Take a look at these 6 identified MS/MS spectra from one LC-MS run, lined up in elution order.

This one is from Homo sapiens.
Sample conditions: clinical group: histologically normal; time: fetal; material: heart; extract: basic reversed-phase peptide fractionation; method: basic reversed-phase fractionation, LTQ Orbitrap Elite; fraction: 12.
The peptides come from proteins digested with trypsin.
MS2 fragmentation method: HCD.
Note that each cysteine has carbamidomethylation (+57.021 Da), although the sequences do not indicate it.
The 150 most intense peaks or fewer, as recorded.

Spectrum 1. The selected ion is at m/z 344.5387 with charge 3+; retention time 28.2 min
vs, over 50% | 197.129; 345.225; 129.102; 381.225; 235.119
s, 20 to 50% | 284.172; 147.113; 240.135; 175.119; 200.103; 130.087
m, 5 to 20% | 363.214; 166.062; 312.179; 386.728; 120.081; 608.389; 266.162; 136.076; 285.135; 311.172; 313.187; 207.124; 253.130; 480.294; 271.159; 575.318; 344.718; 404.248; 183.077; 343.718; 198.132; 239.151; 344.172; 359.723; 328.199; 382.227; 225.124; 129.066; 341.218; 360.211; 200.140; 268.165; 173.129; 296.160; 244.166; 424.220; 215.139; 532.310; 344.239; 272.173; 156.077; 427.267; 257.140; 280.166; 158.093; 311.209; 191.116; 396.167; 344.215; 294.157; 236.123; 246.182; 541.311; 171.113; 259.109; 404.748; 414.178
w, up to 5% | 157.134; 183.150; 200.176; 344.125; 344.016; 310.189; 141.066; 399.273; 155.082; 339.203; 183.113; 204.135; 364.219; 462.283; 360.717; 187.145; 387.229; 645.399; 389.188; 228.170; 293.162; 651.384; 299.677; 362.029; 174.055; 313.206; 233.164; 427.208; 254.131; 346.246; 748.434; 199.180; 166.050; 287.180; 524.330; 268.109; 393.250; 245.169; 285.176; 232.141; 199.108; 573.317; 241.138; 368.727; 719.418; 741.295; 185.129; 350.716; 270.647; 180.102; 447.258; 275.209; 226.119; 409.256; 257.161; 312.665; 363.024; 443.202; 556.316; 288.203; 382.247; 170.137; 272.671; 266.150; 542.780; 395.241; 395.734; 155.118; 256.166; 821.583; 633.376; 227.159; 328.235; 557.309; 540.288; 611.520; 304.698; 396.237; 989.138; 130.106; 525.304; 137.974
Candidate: (-17.03)-QLAQKVPHK - 0.99
Protein's organism: Homo sapiens
Precursor neutral mass: 1030.594 Da
Explained peaks: 129.102 y(1)-18 | 130.087 y(1)-17 | 130.106 y(1)-18 M+1 | 147.113 y(1) | 191.116 y(3)^2 | 197.129 a(2) | 198.132 a(2) M+1 | 225.124 b(2) | 266.162 y(2)-18 | 268.165 a(3) | 284.172 y(2) | 285.176 y(2) M+1 | 296.160 b(3) | 304.698 y(5)^2 | 313.187 internal-LAQ | 328.199 internal-AQK | 360.211 y(6)-17^2 | 360.717 y(6)-17^2 M+1 | 363.214 y(3)-18 | 364.219 y(3)-18 M+1 | 368.727 y(6)^2 | 381.225 y(3) | 382.227 y(3) M+1 | 395.734 y(7)-17^2 | 396.237 y(7)-17^2 M+1 | 404.248 y(7)^2 | 404.748 y(7)^2 M+1 | 424.220 b(4) | 427.267 internal-AQKV | 462.283 y(4)-18 | 480.294 y(4) | 608.389 y(5) | 633.376 b(6)-18 | 651.384 b(6) | 719.418 y(6)-17 | 748.434 b(7)

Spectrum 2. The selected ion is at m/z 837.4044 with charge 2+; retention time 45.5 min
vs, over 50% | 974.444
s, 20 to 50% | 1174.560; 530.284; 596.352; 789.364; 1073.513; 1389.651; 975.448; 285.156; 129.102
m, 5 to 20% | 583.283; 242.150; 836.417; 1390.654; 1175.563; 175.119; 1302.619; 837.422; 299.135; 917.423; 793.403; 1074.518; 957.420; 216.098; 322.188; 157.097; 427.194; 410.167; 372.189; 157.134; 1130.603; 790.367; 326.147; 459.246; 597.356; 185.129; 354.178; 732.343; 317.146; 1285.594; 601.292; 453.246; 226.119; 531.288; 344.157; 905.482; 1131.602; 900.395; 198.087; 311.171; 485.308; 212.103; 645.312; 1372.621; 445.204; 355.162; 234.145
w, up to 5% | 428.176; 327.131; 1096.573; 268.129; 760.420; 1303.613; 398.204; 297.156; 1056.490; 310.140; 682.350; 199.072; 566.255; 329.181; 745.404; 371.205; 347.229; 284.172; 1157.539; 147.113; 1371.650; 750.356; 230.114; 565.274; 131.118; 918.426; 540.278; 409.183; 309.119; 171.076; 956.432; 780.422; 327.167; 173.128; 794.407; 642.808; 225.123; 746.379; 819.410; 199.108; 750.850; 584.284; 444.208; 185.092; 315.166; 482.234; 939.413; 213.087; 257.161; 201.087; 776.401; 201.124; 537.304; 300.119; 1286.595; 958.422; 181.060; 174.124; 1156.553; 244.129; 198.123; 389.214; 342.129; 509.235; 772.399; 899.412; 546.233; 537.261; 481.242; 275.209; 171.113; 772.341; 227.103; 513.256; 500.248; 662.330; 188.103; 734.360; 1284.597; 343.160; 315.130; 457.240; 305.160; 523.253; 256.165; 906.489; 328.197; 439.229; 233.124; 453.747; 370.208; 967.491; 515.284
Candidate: (+43.01)-IQSQTVGQGSDAHFR - 0.99
Protein's organism: Homo sapiens
Precursor neutral mass: 1672.794 Da
Explained peaks: 129.102 a(1) | 157.097 b(1) | 173.128 internal-TV-28 | 175.119 y(1) | 188.103 internal-QS-28 | 198.087 internal-QS-18 | 201.124 internal-TV | 212.103 internal-QT-18 | 216.098 internal-QS | 230.114 internal-QT | 257.161 a(2) | 268.129 b(2)-17 | 285.156 b(2) | 299.135 internal-SQT-18 | 305.160 y(2)-17 | 311.171 internal-QTV-18 | 317.146 internal-SQT | 322.188 y(2) | 326.147 internal-QSQ-18 | 329.181 internal-QTV | 344.157 internal-QSQ | 354.178 b(3)-18 | 355.162 b(3)-17 | 372.189 b(3) | 445.204 internal-QSQT | 459.246 y(3) | 482.234 b(4)-18 | 500.248 b(4) | 513.256 y(4)-17 | 530.284 y(4) | 531.288 y(4) M+1 | 537.261 y(10)^2 | 583.283 b(5)-18 | 584.284 b(5)-18 M+1 | 601.292 b(5) | 642.808 y(12)-18^2 | 645.312 y(5) | 682.350 b(6)-18 | 732.343 y(6) | 772.341 y(7)-17 | 789.364 y(7) | 790.367 y(7) M+1 | 899.412 y(8)-18 | 900.395 y(8)-17 | 917.423 y(8) | 918.426 y(8) M+1 | 956.432 y(9)-18 | 957.420 y(9)-17 | 958.422 y(9)-17 M+1 | 974.444 y(9) | 975.448 y(9) M+1 | 1056.490 y(10)-17 | 1073.513 y(10) | 1074.518 y(10) M+1 | 1156.553 y(11)-18 | 1157.539 y(11)-17 | 1174.560 y(11) | 1175.563 y(11) M+1 | 1285.594 y(12)-17 | 1286.595 y(12)-17 M+1 | 1302.619 y(12) | 1303.613 y(12) M+1 | 1371.650 y(13)-18 | 1372.621 y(13)-17 | 1389.651 y(13) | 1390.654 y(13) M+1

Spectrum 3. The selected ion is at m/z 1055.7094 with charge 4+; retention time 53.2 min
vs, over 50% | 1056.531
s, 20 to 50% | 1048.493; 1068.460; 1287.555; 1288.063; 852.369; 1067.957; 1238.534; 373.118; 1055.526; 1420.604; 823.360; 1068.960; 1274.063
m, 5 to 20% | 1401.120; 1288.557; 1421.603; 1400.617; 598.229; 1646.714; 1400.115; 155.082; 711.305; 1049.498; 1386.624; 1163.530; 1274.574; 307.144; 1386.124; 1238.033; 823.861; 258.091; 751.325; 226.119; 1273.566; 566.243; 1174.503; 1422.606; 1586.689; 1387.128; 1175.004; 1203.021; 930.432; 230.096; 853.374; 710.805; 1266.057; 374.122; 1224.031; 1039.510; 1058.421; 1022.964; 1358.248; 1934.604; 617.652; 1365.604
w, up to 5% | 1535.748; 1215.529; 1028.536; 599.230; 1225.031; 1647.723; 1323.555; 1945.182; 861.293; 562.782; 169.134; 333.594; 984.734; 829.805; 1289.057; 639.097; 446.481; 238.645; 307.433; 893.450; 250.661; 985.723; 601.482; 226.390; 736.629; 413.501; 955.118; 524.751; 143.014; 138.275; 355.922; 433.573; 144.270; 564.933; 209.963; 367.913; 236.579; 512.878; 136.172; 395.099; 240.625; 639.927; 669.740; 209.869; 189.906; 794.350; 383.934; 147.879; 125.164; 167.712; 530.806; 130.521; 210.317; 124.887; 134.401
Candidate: NRRPGASIQETCISCECDPDGAVPGAPCDPVTGQCVCK picked at isotope +1 - 0.90
Protein's organism: Homo sapiens
Precursor neutral mass: 4218.808 Da (M+1 peak)
Explained peaks: 226.119 internal-PGA | 307.144 y(2) | 373.118 internal-CDP | 374.122 internal-CDP M+1 | 524.751 y(9)^2 | 566.243 y(4) | 598.229 internal-PGAPCD | 599.230 internal-PGAPCD M+1 | 710.805 y(12)^2 | 711.305 y(12)^2 M+1 | 751.325 y(6) | 823.360 y(15)^2 | 823.861 y(15)^2 M+1 | 852.369 y(7) | 853.374 y(7) M+1 | 930.432 b(16)^2 | 1048.493 y(9) | 1049.498 y(9) M+1 | 1067.957 b(18)^2 | 1068.460 b(18)^2 M+1 | 1068.960 b(18)^2 M+2 | 1163.530 y(10) | 1238.033 b(22)^2 | 1238.534 b(22)^2 M+1 | 1287.555 b(23)^2 | 1288.063 b(23)^2 M+1 | 1288.557 b(23)^2 M+2 | 1289.057 b(23)^2 M+3 | 1323.555 y(11) | 1358.248 b(37)^3 | 1400.115 b(26)^2 | 1400.617 b(26)^2 M+1 | 1401.120 b(26)^2 M+2 | 1420.604 y(12) | 1421.603 y(12) M+1 | 1422.606 y(12) M+2

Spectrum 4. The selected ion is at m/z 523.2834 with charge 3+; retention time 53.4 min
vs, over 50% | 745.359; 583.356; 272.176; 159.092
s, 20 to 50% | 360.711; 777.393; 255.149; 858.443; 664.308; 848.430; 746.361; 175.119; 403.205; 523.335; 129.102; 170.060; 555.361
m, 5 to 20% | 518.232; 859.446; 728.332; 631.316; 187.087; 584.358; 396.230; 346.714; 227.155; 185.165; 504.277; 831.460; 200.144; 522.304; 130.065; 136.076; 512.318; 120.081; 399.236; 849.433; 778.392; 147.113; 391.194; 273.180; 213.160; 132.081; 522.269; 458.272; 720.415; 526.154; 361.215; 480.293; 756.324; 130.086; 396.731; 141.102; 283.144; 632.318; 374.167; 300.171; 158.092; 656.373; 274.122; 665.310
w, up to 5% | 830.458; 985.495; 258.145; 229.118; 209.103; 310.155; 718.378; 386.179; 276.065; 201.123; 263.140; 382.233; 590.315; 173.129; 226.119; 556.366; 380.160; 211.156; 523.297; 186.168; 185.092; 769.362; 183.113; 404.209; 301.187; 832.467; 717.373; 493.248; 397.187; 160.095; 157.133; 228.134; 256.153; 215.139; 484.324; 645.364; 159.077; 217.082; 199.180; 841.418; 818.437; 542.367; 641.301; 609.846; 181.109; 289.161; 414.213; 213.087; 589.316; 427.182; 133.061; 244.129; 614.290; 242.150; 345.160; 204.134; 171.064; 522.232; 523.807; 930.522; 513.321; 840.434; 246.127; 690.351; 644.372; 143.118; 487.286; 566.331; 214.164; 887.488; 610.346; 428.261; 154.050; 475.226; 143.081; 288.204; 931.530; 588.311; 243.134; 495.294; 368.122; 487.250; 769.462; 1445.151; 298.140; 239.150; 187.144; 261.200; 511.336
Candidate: RIEIAHALCLSER - 0.99
Precursor neutral mass: 1566.828 Da
Explained peaks: 158.092 y(1)-17 | 175.119 y(1) | 244.129 y(4)-17^2 | 345.160 internal-ALC | 360.711 b(6)^2 | 361.215 b(6)^2 M+1 | 374.167 y(3)-17 | 391.194 y(3) | 396.230 b(7)^2 | 396.731 b(7)^2 M+1 | 399.236 b(3) | 484.324 a(4) | 487.250 y(4)-17 | 493.248 y(8)^2 | 495.294 b(4)-17 | 504.277 y(4) | 512.318 b(4) | 513.321 b(4) M+1 | 555.361 a(5) | 556.366 a(5) M+1 | 566.331 b(5)-17 | 583.356 b(5) | 584.358 b(5) M+1 | 664.308 y(5) | 665.310 y(5) M+1 | 720.415 b(6) | 777.393 y(6) | 778.392 y(6) M+1 | 848.430 y(7) | 849.433 y(7) M+1 | 985.495 y(8)

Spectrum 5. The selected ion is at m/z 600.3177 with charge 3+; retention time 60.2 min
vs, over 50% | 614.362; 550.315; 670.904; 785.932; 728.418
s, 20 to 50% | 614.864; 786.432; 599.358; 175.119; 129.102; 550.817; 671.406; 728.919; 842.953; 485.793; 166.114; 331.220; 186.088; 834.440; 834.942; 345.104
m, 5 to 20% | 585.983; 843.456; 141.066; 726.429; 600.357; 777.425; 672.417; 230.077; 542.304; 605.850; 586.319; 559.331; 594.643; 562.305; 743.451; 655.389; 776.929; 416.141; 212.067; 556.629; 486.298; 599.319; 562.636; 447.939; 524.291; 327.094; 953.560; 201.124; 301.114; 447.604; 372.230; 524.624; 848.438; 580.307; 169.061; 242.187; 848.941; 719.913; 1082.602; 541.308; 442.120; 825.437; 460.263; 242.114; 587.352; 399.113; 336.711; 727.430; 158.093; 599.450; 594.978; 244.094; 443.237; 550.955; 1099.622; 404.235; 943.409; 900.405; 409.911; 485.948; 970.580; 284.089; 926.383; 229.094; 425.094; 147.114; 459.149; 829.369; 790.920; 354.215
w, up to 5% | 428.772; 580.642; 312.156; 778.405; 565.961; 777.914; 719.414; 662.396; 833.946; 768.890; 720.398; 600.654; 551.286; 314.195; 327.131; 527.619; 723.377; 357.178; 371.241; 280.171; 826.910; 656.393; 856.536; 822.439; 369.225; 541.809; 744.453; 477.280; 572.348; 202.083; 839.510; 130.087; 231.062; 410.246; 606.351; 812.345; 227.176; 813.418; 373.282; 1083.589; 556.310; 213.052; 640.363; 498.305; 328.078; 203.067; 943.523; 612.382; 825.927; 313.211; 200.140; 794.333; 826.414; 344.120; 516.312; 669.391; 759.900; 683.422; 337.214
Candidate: (+43.01)-ANDDLKENIAIVERR - 0.99
Precursor neutral mass: 1797.931 Da
Explained peaks: 158.093 y(1)-17 | 166.114 y(2)^2 | 175.119 y(1) | 202.083 internal-ND-28 | 203.067 internal-DD-28 | 212.067 b(2)-17 | 229.094 b(2) | 230.077 internal-ND | 231.062 internal-DD | 242.187 internal-LK | 244.094 internal-EN | 280.171 y(4)^2 | 313.211 y(2)-18 | 314.195 y(2)-17 | 327.094 b(3)-17 | 331.220 y(2) | 336.711 y(5)^2 | 337.214 y(5)^2 M+1 | 344.120 b(3) | 345.104 internal-NDD | 357.178 internal-ENI | 372.230 y(6)^2 | 428.772 y(7)^2 | 442.120 b(4)-17 | 443.237 y(3)-17 | 459.149 b(4) | 460.263 y(3) | 477.280 y(8)-17^2 | 485.793 y(8)^2 | 485.948 y(12)^3 | 486.298 y(8)^2 M+1 | 498.305 internal-IVER | 524.291 y(13)^3 | 524.624 y(13)^3 M+1 | 541.308 y(9)-18^2 | 541.809 y(9)-18^2 M+1 | 542.304 y(4)-17 | 550.315 y(9)^2 | 550.817 y(9)^2 M+1 | 559.331 y(4) | 562.305 y(14)^3 | 562.636 y(14)^3 M+1 | 594.643 prec-17^3 | 594.978 prec-17^3 M+1 | 605.850 y(10)-17^2 | 606.351 y(10)-17^2 M+1 | 614.362 y(10)^2 | 614.864 y(10)^2 M+1 | 655.389 y(5)-17 | 656.393 y(5)-17 M+1 | 662.396 y(11)-17^2 | 670.904 y(11)^2 | 671.406 y(11)^2 M+1 | 719.414 y(12)-18^2 | 719.913 y(12)-18^2 M+1 | 726.429 y(6)-17 | 727.430 y(6)-17 M+1 | 728.418 y(12)^2 | 728.919 y(12)^2 M+1 | 743.451 y(6) | 744.453 y(6) M+1 | 776.929 y(13)-18^2 | 777.425 y(13)-17^2 | 785.932 y(13)^2 | 786.432 y(13)^2 M+1 | 812.345 b(7)-17 | 829.369 b(7) | 833.946 y(14)-18^2 | 834.440 y(14)-17^2 | 834.942 y(14)-17^2 M+1 | 839.510 y(7)-17 | 842.953 y(14)^2 | 843.456 y(14)^2 M+1 | 856.536 y(7) | 926.383 b(8)-17 | 943.409 b(8) | 953.560 y(8)-17 | 970.580 y(8) | 1082.602 y(9)-17 | 1099.622 y(9)

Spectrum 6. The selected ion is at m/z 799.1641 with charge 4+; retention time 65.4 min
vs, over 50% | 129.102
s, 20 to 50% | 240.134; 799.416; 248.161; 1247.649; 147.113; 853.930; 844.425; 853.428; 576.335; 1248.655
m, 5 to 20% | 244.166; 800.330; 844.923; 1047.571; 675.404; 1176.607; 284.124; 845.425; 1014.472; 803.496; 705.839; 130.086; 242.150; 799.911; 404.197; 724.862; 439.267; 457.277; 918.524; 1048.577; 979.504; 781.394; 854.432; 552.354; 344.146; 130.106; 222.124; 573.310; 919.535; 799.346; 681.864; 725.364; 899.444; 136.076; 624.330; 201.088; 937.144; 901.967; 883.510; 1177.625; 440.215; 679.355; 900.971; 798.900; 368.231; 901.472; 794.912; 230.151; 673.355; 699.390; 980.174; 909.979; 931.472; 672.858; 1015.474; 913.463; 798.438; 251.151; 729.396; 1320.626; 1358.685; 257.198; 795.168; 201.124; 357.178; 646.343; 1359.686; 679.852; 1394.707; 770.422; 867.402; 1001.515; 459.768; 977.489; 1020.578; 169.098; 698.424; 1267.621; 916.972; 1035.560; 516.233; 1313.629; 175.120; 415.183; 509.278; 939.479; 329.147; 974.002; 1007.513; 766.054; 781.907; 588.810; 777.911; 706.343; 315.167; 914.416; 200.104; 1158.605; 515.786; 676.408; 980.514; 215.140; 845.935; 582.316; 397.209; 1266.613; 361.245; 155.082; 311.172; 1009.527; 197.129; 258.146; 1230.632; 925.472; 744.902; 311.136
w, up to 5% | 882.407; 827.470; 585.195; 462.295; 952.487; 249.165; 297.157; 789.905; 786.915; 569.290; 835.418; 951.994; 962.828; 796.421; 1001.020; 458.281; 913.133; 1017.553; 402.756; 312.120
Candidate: EKKALQEAHQQALDDLQAEEDKVNTLTK - 0.99
Protein's organism: Homo sapiens
Precursor neutral mass: 3192.627 Da
Explained peaks: 129.102 y(1)-18 | 130.086 y(1)-17 | 130.106 y(1)-18 M+1 | 147.113 y(1) | 197.129 internal-TL-18 | 200.104 internal-QA | 201.088 internal-EA | 215.140 internal-TL | 230.151 a(2) | 240.134 b(2)-18 | 242.150 internal-LQ | 248.161 y(2) | 249.165 y(2) M+1 | 257.198 internal-KK | 258.146 b(2) | 297.157 internal-VNT-18 | 311.136 internal-QEA-18 | 315.167 internal-VNT | 329.147 internal-QEA | 344.146 internal-LDD | 357.178 internal-DLQ | 361.245 y(3) | 368.231 b(3)-18 | 415.183 internal-ALDD | 439.267 b(4)-18 | 457.277 b(4) | 458.281 b(4) M+1 | 459.768 y(8)^2 | 462.295 y(4) | 509.278 b(9)-18^2 | 552.354 b(5)-18 | 569.290 b(15)^3 | 573.310 b(10)-18^2 | 576.335 y(5) | 582.316 b(10)^2 | 588.810 y(10)^2 | 624.330 y(11)^2 | 646.343 b(11)^2 | 672.858 b(12)-18^2 | 673.355 b(18)^3 | 675.404 y(6) | 676.408 y(6) M+1 | 679.355 y(12)-18^2 | 679.852 y(12)-18^2 M+1 | 681.864 b(12)^2 | 698.424 b(6) | 729.396 b(13)-18^2 | 744.902 y(13)^2 | 766.054 y(20)^3 | 786.915 b(14)-18^2 | 794.912 prec-17^4 | 795.168 prec-17^4 M+1 | 803.496 y(7) | 827.470 b(7) | 844.425 b(15)-18^2 | 844.923 b(15)-18^2 M+1 | 845.425 b(15)-18^2 M+2 | 853.428 b(15)^2 | 853.930 b(15)^2 M+1 | 854.432 b(15)^2 M+2 | 900.971 b(16)-18^2 | 901.472 b(16)-18^2 M+1 | 901.967 b(16)-18^2 M+2 | 909.979 b(16)^2 | 913.133 y(24)^3 | 913.463 y(24)^3 M+1 | 918.524 y(8) | 919.535 y(8) M+1 | 951.994 y(17)^2 | 974.002 b(17)^2 | 979.504 y(26)^3 | 1007.513 y(18)-17^2 | 1009.527 b(18)^2 | 1017.553 b(9)-18 | 1035.560 b(9) | 1047.571 y(9) | 1048.577 y(9) M+1 | 1158.605 y(10)-18 | 1176.607 y(10) | 1230.632 y(11)-17 | 1247.649 y(11) | 1248.655 y(11) M+1 | 1358.685 y(12)-17 | 1359.686 y(12)-17 M+1